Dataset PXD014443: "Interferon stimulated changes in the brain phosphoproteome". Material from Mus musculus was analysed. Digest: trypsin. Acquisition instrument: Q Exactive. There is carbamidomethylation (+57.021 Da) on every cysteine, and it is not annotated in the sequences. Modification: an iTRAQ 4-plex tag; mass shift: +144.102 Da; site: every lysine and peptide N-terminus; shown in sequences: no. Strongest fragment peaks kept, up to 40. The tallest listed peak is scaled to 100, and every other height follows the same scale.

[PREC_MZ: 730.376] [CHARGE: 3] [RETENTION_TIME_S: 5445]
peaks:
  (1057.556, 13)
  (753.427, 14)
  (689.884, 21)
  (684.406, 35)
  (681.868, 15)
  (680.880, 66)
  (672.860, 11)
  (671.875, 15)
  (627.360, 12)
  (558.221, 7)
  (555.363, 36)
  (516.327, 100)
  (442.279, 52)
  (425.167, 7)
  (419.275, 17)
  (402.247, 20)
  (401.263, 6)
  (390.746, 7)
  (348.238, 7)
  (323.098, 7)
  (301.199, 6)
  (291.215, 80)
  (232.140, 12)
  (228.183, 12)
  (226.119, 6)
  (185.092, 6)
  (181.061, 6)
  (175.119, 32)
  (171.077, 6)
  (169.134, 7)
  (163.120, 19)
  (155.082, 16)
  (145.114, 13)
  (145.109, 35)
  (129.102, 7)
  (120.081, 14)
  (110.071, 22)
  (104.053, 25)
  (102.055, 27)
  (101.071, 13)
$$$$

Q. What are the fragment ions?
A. {"291.215": "y1 +K", "419.275": "y2 +Q", "516.327": "y3 +P", "232.140": "b1 +S", "442.279": "b3 +PL", "555.363": "b4 +I", "684.406": "b5 +E", "401.263": "y2-H2O", "402.247": "y2-NH3", "627.360": "y4-NH3", "753.427": "b6-H2O", "301.199": "a2", "226.119": "internal QP", "101.071": "imm Q", "102.055": "imm E", "104.053": "imm M", "145.109": "tag ion"}

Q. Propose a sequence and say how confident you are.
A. SPLIESTANMENNQPQK
Reliability: confident
Alternative assignments: none

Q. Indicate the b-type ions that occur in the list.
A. b1, b3, b4 and b5.

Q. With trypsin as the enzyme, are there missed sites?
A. No missed sites.